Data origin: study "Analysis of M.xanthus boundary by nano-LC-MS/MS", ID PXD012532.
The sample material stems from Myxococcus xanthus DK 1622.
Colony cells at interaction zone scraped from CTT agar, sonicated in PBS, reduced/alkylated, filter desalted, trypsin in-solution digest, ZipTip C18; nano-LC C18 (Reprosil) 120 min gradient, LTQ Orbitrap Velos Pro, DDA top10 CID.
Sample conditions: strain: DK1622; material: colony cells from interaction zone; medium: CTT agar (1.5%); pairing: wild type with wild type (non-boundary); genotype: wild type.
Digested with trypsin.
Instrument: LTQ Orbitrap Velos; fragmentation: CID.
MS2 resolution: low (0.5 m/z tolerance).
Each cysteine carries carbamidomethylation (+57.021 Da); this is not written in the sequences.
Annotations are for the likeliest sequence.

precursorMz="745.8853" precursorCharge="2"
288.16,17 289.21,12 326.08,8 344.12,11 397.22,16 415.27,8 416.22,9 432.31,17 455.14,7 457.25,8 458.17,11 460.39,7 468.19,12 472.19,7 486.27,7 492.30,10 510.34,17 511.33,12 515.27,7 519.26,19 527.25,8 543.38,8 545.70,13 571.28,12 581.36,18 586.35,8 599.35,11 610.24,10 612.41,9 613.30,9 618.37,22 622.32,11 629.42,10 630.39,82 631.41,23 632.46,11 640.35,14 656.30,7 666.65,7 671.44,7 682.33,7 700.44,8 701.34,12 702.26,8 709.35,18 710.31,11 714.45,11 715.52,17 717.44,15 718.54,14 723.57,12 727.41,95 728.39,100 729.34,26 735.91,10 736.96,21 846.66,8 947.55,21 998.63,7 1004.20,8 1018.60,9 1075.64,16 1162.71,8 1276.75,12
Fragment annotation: {"y4": 432.31, "y5": 519.26, "y6": 618.37, "y7": 717.44, "y9": 947.55, "y10": 1018.60, "y11": 1075.64, "y12": 1162.71, "y13": 1276.75, "b4": 416.22, "y4-NH3": 415.27, "y7-NH3": 700.44, "b5-H2O": 455.14, "b6-NH3": 527.25, "precursor-H2O++": 736.96}
Rank 1: LTNSGATEVVSGDLK (confidence 99%)
PTMs: none
Chemical formula: C62H107N17O25
Calculated monoisotopic mass: 1489.7624 Da
Precursor error: -4.3 ppm
Explained intensity: 20%
Cleavages seen: 9 of 14
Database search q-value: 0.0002
Observed mass: 1489.756 Da